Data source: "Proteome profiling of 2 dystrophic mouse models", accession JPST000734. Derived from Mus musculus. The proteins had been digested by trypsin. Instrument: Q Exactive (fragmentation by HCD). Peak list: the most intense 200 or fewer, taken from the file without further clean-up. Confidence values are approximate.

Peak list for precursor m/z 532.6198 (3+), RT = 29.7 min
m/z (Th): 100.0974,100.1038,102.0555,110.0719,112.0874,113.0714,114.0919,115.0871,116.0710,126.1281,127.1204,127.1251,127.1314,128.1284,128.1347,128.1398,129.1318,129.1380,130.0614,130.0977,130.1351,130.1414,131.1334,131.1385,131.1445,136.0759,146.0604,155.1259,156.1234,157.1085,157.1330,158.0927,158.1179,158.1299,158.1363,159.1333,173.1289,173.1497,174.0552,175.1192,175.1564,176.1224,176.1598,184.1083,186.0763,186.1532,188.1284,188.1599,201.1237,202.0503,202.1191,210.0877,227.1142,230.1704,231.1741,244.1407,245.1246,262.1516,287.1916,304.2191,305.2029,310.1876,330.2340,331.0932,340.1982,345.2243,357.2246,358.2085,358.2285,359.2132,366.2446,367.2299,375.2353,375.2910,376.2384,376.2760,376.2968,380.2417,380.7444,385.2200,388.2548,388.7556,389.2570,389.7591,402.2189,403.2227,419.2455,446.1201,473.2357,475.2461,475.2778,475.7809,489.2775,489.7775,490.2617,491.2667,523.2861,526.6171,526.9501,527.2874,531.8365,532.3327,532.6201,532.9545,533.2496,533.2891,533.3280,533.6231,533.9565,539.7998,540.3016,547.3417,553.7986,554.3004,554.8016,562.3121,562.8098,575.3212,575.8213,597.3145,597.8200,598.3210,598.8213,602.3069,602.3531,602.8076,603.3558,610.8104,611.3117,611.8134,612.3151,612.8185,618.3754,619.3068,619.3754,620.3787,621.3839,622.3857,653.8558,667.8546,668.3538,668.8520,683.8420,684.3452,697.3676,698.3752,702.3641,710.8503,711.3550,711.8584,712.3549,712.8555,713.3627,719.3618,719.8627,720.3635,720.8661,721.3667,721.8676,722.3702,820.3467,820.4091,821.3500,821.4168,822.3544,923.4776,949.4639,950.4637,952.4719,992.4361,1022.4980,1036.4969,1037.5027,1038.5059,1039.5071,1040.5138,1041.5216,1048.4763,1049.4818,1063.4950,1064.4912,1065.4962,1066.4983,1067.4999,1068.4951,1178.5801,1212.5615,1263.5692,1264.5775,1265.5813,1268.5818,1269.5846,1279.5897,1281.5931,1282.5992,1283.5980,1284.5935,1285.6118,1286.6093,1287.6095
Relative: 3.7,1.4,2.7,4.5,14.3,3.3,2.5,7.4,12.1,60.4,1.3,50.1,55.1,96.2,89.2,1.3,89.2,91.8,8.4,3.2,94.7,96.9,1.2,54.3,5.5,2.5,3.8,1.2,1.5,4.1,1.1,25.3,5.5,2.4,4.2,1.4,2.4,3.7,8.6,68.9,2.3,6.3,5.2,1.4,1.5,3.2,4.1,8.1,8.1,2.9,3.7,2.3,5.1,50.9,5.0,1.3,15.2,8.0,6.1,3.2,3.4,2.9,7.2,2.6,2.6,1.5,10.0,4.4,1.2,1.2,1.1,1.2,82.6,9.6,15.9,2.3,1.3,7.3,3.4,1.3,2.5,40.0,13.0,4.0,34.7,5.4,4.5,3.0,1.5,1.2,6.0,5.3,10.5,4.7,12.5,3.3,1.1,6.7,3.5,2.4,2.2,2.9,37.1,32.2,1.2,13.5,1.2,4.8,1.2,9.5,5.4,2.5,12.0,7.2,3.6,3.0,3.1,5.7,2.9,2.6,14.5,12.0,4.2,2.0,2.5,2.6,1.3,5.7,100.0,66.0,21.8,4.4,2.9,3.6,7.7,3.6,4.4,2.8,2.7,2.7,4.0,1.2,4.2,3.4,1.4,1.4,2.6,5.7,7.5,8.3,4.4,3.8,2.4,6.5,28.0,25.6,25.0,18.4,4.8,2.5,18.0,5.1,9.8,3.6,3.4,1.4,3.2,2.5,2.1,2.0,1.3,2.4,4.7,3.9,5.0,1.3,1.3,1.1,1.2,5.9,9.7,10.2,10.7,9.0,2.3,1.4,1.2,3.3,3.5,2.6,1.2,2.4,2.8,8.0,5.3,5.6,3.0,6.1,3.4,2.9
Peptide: (+229.16)-GDK(+229.16)W(+31.99)EDLSR (highly likely)
Molecular formula: C63[13C]8H112N16[15N]2O23
Calculated mass: 1594.8357 Da
Precursor error: +1.2 ppm
Matched intensity: 73%
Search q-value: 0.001
Measured neutral mass: 1594.838 Da
Residues the ladder does not order: none
Identified fragments: 175.1192 (y1 +R); 262.1516 (y2 +S); 375.2353 (y3 +L); 490.2617 (y4 +D); 619.3068 (y5 +E); 597.8200 (y7^2 +K(+229.16)W(+31.99)); 287.1916 (b1 +(+229.16)-G); 402.2189 (b2 +D); 380.2417 (b3^2 +K(+229.16)); 489.2775 (b4^2 +W(+31.99)); 553.7986 (b5^2 +E); 611.3117 (b6^2 +D); 667.8546 (b7^2 +L); 157.1085 (y1-H2O); 158.0927 (y1-NH3); 244.1407 (y2-H2O); 245.1246 (y2-NH3); 357.2246 (y3-H2O); 358.2085 (y3-NH3); 473.2357 (y4-NH3); 820.3467 (y6-NH3); 602.3069 (b6-H2O^2); 702.3641 (b8-H2O^2); 526.6171 (precursor-H2O^3); 532.6201 (precursor^3); 173.1289 (internal LS-CO); 201.1237 (internal LS); 820.4091 (internal DK(+229.16)W(+31.99)E); 102.0555 (imm. E); 112.0874 (imm. R-NH3); 230.1704 (intact tag); 126.1281 (reporter ion); 127.1204 (reporter ion); 127.1251 (reporter ion); 127.1314 (reporter ion); 128.1284 (reporter ion); 128.1347 (reporter ion); 128.1398 (reporter ion); 129.1318 (reporter ion); 129.1380 (reporter ion); 130.1351 (reporter ion); 130.1414 (reporter ion); 131.1334 (reporter ion); 131.1385 (reporter ion); 131.1445 (reporter ion); 176.1224 (y1 M+1); 231.1741 (intact tag M+1); 358.2285 (y3-H2O M+1); 359.2132 (y3-NH3 M+1); 376.2384 (y3 M+1); 380.7444 (b3^2 M+1); 403.2227 (b2 M+1); 489.7775 (b4^2 M+1); 491.2667 (y4 M+1); 526.9501 (precursor-H2O^3 M+1); 527.2874 (precursor-H2O^3 M+2); 532.9545 (precursor^3 M+1); 533.2891 (precursor^3 M+2); 533.6231 (precursor^3 M+3); 554.3004 (b5^2 M+1); 554.8016 (b5^2 M+2); 598.3210 (y7^2 M+1); 598.8213 (y7^2 M+2); 602.8076 (b6-H2O^2 M+1); 611.8134 (b6^2 M+1); 612.3151 (b6^2 M+2); 612.8185 (b6^2 M+3); 668.3538 (b7^2 M+1); 668.8520 (b7^2 M+2); 821.3500 (y6-NH3 M+1); 821.4168 (internal DK(+229.16)W(+31.99)E M+1); 822.3544 (y6-NH3 M+2)